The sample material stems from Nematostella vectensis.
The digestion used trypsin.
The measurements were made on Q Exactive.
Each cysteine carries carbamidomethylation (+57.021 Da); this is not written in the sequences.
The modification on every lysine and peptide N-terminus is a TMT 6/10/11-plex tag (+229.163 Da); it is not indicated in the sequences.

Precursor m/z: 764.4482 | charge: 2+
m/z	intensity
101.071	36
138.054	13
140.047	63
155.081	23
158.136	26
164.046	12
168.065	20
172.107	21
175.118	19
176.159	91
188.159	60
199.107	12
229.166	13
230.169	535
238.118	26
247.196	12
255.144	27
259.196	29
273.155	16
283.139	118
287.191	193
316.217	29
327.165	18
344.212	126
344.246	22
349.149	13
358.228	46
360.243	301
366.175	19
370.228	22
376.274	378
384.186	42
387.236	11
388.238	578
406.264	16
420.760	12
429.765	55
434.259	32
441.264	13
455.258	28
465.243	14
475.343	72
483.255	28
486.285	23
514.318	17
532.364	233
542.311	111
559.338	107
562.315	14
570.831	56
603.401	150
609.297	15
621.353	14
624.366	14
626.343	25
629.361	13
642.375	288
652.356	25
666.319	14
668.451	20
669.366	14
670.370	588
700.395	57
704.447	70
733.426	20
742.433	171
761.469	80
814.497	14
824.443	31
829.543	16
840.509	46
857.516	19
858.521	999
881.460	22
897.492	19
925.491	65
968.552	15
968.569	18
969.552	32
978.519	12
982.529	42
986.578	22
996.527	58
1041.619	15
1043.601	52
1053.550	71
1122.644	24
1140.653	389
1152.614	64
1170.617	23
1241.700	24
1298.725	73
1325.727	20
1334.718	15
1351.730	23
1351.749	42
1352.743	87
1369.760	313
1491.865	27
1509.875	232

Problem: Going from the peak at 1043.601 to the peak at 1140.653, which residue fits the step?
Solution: The spacing comes out at 97.052. That corresponds to proline (P), residue mass 97.053.

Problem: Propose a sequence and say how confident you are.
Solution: GTPGQPGTAGVK (near certain)

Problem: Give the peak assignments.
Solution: 858.521: y7, 670.370: b5, 388.238: b2, 230.169: tag ion, 1140.653: y10, 376.274: y1, 360.243: a2, 642.375: a5, 532.364: y3, 287.191: b1, 603.401: y4, 283.139: int(PGQ), 542.311: b4, 761.469: y6, 475.343: y2, 1053.550: b10, 704.447: y5, 925.491: b8, 1152.614: b11, 996.527: b9, 570.831: y10^2+, 429.765: y7^2+, 1043.601: y9, 840.509: y7-H2O, 384.186: int(TPGQ), 101.071: imm Q, 969.552: y8-NH3, 824.443: b7, 259.196: a1, 483.255: int(PGTAGV), 652.356: b5-H2O, 1241.700: y11, 1122.644: y10-H2O, 155.081: int(PG), 986.578: y8, 370.228: b2-H2O, 897.492: a8, 327.165: int(PGTA), 968.569: y8-H2O, 514.318: a4, 621.353: y11^2+, 562.315: y10-NH3^2+, 199.107: int(TP), 978.519: b9-H2O, 420.760: y7-H2O^2+

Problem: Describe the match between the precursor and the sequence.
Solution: A theoretical m/z of 764.4484 puts the error at -0.3 ppm.

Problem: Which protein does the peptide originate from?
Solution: Fibrillar collagen NC1 domain-containing protein (NEMVEDRAFT_v1g205652, A7S288), residues 931 to 942.

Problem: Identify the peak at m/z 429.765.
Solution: That's y7^2+ at m/z 429.765, in other words the last 7 residues (PGTAGVK), charge 2+.

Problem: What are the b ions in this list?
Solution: b1, b2, b4, b5, b7, b8, b9, b10 and b11.